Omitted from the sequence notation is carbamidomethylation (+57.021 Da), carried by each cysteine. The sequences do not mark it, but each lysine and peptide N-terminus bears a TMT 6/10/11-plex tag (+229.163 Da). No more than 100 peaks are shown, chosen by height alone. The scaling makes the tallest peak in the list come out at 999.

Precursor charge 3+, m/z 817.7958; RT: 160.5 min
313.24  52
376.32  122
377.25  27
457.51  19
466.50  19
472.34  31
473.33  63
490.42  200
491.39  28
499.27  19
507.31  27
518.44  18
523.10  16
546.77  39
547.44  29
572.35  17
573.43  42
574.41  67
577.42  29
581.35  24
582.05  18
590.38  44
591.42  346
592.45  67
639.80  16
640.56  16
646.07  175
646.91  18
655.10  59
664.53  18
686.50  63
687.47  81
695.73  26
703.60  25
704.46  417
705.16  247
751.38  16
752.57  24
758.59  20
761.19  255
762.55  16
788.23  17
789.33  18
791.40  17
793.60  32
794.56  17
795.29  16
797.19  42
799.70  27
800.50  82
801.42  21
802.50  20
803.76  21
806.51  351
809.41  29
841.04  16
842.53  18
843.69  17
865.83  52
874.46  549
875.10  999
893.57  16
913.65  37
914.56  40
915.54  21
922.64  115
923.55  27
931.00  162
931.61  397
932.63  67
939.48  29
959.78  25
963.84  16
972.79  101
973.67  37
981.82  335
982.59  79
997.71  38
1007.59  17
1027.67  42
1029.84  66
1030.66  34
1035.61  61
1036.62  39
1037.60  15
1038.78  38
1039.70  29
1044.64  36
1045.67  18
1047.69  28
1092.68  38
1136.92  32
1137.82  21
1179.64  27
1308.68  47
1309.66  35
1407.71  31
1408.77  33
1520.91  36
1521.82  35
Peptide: SFLSEELGSEVLNLLTNK, secure, 99%
Modifications: only the fixed ones
Formula: C104[13C]8H185N23[15N]2O35
Backbone bonds with an ion: 12 of 17
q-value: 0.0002
Precursor neutral mass: 2450.366 Da
Assigned peaks:
376.32	y_1
377.25	y_1 isotope
472.34	y_2-H2O
473.33	y_2-NH3
490.42	y_2
491.39	y_2 isotope
573.43	y_3-H2O
574.41	y_3-NH3
577.42	b_3
581.35	b_9-H2O++
590.38	b_9++
591.42	y_3
592.45	y_3 isotope
646.07	b_10-H2O++
686.50	y_4-H2O
687.47	y_4-NH3
704.46	y_4
761.19	b_12++
793.60	b_5
794.56	b_5 isotope
800.50	y_5-NH3
801.42	y_5-NH3 isotope
874.46	b_14++
913.65	y_6-H2O
914.56	y_6-NH3
915.54	y_6-NH3 isotope
931.00	b_15++
931.61	y_6
932.63	y_6 isotope
972.79	b_16-H2O++
981.82	b_16++
1027.67	y_7-NH3
1035.61	b_7
1036.62	b_7 isotope
1038.78	b_17++
1044.64	y_7
1045.67	y_7 isotope
1092.68	b_8
1179.64	b_9
1308.68	b_10
1309.66	b_10 isotope
1407.71	b_11
1408.77	b_11 isotope
1520.91	b_12
1521.82	b_12 isotope

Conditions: The sample material stems from Homo sapiens. Proteolytic enzyme: trypsin. Measured on Orbitrap Fusion Lumos (CID). The fragment scans are low resolution (about ±0.5 m/z).